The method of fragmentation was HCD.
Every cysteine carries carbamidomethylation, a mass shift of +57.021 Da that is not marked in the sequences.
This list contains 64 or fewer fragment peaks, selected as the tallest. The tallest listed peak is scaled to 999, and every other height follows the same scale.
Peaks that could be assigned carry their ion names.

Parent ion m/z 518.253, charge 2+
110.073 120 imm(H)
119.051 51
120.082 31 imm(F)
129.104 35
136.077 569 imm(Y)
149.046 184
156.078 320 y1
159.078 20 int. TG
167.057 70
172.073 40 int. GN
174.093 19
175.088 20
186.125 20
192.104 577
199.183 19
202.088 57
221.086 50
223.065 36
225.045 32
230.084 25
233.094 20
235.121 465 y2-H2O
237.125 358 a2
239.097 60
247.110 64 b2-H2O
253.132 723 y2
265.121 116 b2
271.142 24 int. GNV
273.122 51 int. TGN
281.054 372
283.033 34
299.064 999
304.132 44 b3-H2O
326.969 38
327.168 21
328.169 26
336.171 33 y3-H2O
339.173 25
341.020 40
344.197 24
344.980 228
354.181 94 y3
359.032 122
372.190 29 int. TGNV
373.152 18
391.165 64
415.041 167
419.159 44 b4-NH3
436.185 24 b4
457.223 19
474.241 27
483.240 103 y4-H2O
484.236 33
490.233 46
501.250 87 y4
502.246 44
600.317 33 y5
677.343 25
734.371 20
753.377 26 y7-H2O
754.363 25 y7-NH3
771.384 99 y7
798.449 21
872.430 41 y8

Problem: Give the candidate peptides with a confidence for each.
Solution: YTGNVFTPH
Probability correct: 99%

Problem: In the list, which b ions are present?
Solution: b2 and b4.

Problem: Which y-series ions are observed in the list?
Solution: y1, y2, y3, y4, y5, y7 and y8.